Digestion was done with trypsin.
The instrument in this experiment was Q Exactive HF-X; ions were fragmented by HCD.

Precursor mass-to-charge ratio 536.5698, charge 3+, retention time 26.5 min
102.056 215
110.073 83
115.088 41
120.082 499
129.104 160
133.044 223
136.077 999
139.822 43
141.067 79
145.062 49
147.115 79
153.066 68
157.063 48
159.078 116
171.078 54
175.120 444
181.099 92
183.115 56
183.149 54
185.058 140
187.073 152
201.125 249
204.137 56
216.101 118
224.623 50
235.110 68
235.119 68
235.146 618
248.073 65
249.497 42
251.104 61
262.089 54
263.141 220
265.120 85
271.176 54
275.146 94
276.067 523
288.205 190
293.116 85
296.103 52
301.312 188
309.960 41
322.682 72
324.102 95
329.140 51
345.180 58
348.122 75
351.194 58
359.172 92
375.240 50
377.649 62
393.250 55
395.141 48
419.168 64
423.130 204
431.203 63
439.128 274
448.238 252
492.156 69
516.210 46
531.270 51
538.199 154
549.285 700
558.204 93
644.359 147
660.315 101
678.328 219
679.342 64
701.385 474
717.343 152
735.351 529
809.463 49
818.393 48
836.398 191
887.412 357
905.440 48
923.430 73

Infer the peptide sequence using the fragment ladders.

The neutral mass is 1606.688 Da for the 3+ precursor at m/z 536.5698.

The y ladder begins at 19.018 (water plus a proton) and is read from the C-terminus:
y1 175.120: +156.102 = R
y2 288.205: +113.085 = L/I
y3 448.238: +160.033 = C(+57.02)
y4 549.285: +101.047 = T
y5 678.328: +129.043 = E
y6 735.351: +57.023 = G
y7 836.398: +101.047 = T
y8 923.430: +87.032 = S
Remainder from the last y ion to MH+: 684.26 = residues left unassigned

Starting from a proton (1.007), the b series reads from the N-terminus:
b2 263.141: +262.134 = a gap consistent with V + Y
b4 538.199: +275.058 = a gap consistent with C(+57.02) + D

Joining the ladders at b 538.199 and y 923.430: 147.07 = F

From these steps alone: [262.134][275.058]FSTGETC(cam)LR. Read L as L or I.

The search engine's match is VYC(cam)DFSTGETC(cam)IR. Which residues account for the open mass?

262.134 Da is VY, whose residues add up to 262.132.
275.058 Da is C(cam)D, whose residues add up to 275.058.
Its calculated mass is 1606.676 Da, and the precursor gives 1606.688.

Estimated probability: 99%
Marked peaks: 175.120 -> y1, 288.205 -> y2, 448.238 -> y3, 224.623 -> y3++, 549.285 -> y4, 275.146 -> y4++, 678.328 -> y5, 735.351 -> y6, 836.398 -> y7, 923.430 -> y8, 263.141 -> b2, 538.199 -> b4, 271.176 -> y2-NH3, 531.270 -> y4-H2O, 660.315 -> y5-H2O, 717.343 -> y6-H2O, 359.172 -> y6-H2O++, 818.393 -> y7-H2O, 235.146 -> a2, 141.067 -> internal TG-H2O, 159.078 -> internal TG, 187.073 -> internal GE, 235.110 -> internal FS, 248.073 -> internal C(cam)D-CO, 262.089 -> internal TC(cam), 276.067 -> internal C(cam)D, 324.102 -> internal YC(cam), 439.128 -> internal YC(cam)D, 102.056 -> immonium E, 120.082 -> immonium F, 133.044 -> immonium C(cam), 136.077 -> immonium Y